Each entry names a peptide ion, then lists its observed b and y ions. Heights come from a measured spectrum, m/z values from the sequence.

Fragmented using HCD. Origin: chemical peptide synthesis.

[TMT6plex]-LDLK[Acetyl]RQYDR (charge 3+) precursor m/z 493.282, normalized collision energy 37
175.119/94[y1] 290.146/7[y2] 343.254/13[b1] 449.290/16[b5++]
453.209/17[y3] 458.281/100[b2] 510.783/94[y7++] 513.319/9[b6++]
568.296/15[y8++] 571.365/19[b3] 581.268/21[y4] 594.851/8[b7++]
652.364/80[b8++] 741.471/9[b4]

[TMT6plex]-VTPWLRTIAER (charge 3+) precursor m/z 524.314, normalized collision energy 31
175.119/66[y1] 329.239/11[b1] 375.199/11[y3] 429.761/2[y7++]
430.286/26[b2] 488.283/11[y4] 491.805/17[b6++] 542.329/4[b7++]
571.327/11[y9++] 589.330/28[y5] 598.871/15[b8++] 621.851/13[y10++]
634.390/28[b9++] 698.911/100[b10++] 713.418/30[b4] 826.502/6[b5]

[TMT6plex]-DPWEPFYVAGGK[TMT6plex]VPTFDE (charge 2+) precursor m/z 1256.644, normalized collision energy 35
263.087/1[y2] 345.197/100[b1] 410.156/3[y3] 442.250/9[b2]
608.256/13[y5] 628.329/22[b3] 707.325/3[y6] 757.372/63[b4]
854.425/3[b5] 903.485/29[b12++] 953.019/15[b13++] 1001.493/6[b6]
1052.069/2[b15++] 1064.583/2[y7] 1121.604/4[y8] 1164.556/7[b7]
1178.625/8[y9] 1183.117/3[b17++] 1249.663/8[y10] 1263.625/4[b8]
1334.662/2[b9] 1348.731/3[y11] 1511.794/1[y12] 1755.916/1[y14]